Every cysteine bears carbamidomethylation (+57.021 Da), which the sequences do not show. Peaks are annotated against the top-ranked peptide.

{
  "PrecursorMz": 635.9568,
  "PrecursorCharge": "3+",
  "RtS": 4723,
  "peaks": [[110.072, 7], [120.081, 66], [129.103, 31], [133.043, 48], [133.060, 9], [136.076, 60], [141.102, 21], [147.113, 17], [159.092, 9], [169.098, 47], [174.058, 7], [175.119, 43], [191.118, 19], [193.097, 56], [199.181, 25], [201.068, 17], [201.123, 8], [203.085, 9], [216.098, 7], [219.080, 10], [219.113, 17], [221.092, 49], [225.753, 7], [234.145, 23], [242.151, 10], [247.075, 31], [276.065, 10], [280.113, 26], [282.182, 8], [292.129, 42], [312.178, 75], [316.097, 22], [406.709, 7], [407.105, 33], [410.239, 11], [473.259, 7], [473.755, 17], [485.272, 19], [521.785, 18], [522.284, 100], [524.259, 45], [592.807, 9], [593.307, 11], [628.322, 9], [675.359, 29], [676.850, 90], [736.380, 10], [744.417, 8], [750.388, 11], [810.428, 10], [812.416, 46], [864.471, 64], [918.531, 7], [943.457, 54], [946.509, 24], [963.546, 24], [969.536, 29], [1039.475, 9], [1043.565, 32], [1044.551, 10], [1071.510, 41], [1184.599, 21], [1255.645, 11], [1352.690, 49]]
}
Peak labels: 676.850 is y11^2, 120.081 is imm. F, 943.457 is y7, 1352.690 is y11, 133.043 is imm. C(cam), 812.416 is y6, 175.119 is y1, 1071.510 is y8, 407.105 is b3, 247.075 is b2, 675.359 is y5, 1184.599 is y9, 410.239 is PALQ internal, 1255.645 is y10, 593.307 is y9^2 iso1, 750.388 is y12^2, 219.080 is a2, 628.322 is y10^2, 592.807 is y9^2, 159.092 is imm. W, 282.182 is PAL internal, 110.072 is imm. H, 406.709 is y6^2
Match: MDCFPALQMHTNWVR [high]
Modifications: only the fixed ones
Molecular formula: C83H124N24O22S3
Theoretical neutral mass: 1904.8484 Da
Share of listed intensity explained: 38%
Protein: Uncharacterized protein (LOC101265789, A0A3Q7FW84)
Residues: 200-214
Measured neutral mass: 1904.849 Da
Residues the ladder does not order: M1-D2, T11-V14

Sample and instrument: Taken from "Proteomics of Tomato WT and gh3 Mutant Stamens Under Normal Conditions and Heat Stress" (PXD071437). Sampled organism(s): Solanum lycopersicum. Protease: trypsin. Instrument = Q Exactive.